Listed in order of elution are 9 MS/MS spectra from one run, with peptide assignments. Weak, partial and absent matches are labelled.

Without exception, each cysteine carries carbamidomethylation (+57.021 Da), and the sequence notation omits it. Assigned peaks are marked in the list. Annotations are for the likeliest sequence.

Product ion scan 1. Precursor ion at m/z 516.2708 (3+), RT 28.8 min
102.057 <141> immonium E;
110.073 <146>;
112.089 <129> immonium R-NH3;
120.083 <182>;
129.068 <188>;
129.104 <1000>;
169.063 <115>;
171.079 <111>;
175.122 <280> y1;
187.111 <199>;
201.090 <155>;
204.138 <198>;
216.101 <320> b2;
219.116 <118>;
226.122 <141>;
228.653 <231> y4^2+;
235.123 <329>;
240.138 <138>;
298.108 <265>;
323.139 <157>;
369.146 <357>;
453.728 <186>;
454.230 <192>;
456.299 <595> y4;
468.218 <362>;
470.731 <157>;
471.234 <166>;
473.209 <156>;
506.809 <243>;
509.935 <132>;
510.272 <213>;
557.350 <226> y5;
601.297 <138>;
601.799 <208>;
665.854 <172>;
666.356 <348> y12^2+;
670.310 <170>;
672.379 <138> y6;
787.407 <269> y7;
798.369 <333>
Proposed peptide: TNSTVEKN[Deamidated]DTPAIR
ID confidence: 90%

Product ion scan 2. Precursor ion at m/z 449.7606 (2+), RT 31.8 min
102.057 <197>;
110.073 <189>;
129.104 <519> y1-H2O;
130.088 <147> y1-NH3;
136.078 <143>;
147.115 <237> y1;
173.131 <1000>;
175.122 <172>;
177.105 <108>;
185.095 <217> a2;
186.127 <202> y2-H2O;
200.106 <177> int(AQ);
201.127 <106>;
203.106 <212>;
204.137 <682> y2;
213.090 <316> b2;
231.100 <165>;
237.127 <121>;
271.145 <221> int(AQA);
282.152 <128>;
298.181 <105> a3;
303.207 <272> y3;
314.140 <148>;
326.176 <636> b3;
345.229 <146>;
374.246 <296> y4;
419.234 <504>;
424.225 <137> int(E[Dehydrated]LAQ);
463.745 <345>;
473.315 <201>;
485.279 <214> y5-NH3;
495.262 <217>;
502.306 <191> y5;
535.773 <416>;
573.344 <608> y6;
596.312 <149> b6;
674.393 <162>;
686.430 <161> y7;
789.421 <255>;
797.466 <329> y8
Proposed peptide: TE[Dehydrated]LAQAVGK
ID confidence: 60%
Could also be: T[Dehydrated]ELAQAVGK 30%

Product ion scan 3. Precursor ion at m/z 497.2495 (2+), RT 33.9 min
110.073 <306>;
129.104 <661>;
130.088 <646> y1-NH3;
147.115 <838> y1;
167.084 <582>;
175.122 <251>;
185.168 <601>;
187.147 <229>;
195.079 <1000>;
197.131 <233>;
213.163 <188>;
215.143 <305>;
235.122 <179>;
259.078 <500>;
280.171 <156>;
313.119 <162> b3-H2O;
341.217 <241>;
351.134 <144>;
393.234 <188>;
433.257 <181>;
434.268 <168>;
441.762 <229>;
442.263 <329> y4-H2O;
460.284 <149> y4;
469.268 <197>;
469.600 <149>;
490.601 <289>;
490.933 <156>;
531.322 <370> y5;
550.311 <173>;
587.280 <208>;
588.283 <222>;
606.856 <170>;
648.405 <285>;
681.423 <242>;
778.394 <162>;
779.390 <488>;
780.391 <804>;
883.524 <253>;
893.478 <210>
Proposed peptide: ENSMAALEK selected as M+1
ID confidence: 60%

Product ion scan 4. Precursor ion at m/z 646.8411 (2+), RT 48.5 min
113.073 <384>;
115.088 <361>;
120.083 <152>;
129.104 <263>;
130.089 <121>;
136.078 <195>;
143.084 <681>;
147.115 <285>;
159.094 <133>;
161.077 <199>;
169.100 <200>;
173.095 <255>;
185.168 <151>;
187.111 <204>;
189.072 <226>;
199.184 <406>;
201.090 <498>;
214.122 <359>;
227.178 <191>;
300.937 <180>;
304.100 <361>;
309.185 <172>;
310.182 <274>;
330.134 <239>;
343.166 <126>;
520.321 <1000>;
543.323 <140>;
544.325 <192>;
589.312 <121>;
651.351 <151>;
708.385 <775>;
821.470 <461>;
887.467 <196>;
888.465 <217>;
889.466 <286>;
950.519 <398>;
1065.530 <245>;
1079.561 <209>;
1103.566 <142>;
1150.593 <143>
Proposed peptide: no reliable match

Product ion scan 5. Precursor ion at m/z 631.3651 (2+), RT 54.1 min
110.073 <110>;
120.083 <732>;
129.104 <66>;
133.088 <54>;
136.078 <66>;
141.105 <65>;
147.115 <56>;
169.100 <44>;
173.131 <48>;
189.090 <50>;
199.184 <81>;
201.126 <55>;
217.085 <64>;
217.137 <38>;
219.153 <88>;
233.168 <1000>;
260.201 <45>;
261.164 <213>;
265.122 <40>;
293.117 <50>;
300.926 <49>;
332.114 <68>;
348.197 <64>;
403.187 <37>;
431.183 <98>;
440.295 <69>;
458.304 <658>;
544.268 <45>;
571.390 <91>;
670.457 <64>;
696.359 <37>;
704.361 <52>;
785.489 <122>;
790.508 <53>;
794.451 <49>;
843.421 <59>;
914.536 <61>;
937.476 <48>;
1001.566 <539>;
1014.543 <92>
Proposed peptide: unassigned

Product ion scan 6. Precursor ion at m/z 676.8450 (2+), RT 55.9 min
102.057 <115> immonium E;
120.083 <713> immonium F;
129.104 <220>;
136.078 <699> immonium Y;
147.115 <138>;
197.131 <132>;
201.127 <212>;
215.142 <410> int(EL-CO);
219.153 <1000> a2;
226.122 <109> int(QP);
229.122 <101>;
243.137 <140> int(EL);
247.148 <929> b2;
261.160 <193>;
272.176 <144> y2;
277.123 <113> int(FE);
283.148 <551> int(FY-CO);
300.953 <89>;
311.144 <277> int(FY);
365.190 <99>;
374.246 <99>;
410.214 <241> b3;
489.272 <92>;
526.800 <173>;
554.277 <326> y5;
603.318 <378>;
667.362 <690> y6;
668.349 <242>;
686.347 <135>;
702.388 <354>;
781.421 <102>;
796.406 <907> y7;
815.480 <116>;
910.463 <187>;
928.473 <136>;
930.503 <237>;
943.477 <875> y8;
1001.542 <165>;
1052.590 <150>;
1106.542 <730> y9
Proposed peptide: VFYFELN[Ammonia-loss]GQPR
ID confidence: 50%
Could also be: VFYFELNGQ[Ammonia-loss]PR 20%

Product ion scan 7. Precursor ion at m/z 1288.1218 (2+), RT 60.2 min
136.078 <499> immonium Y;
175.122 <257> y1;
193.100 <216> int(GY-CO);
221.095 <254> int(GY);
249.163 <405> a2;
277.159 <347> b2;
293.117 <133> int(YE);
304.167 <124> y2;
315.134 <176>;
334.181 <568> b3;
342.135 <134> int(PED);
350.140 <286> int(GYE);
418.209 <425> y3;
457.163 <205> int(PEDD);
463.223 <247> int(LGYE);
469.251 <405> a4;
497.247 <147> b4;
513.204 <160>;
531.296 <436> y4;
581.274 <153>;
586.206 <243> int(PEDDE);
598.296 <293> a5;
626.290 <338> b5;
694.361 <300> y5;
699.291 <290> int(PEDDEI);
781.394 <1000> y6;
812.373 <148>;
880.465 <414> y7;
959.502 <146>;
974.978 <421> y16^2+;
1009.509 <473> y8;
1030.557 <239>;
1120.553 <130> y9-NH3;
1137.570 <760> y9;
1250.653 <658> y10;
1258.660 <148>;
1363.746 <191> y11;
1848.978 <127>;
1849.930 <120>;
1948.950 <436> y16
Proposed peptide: YLGYEPEDDEIIQEVSYLNER selected as M+1
ID confidence: 99%

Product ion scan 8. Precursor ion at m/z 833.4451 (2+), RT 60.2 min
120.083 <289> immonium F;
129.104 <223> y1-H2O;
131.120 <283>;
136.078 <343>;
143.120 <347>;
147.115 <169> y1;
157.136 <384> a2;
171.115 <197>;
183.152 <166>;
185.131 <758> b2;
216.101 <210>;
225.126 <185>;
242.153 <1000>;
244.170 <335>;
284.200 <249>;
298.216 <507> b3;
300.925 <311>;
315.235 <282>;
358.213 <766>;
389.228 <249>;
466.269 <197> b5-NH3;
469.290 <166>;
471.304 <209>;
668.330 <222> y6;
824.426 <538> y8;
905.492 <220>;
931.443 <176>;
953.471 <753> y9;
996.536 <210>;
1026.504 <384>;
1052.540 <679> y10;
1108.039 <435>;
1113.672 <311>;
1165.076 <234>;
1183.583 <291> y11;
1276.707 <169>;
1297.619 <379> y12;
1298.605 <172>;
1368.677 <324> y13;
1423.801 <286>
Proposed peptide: ALIANMVEGVS[Formyl]TGFTK
ID confidence: 45%
Could also be: ALIANMVEGVSTGFT[Formyl]K 20%; ALIANMVEGVST[Formyl]GFTK 20%

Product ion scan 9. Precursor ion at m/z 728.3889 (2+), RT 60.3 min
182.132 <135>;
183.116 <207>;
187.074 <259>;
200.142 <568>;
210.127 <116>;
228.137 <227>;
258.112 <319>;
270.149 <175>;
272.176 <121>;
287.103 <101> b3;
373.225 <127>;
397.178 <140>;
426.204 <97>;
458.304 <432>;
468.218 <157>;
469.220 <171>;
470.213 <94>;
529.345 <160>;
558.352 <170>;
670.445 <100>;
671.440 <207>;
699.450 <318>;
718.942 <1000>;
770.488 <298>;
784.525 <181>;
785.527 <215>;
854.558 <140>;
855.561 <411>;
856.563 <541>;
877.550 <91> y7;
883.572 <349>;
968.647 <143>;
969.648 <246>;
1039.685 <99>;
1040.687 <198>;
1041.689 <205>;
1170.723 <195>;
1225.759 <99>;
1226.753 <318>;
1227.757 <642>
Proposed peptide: N[Deamidated]GNYELYEVLIK
ID confidence: 35%
Could also be: NGN[Deamidated]YELYEVLIK 20%

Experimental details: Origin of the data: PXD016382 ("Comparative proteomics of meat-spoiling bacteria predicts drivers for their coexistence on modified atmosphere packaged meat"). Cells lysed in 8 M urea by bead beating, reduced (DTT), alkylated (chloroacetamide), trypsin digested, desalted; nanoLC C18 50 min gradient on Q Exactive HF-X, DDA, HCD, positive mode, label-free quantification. Protein cleavage by trypsin. Instrument and fragmentation method: Q Exactive HF-X, HCD.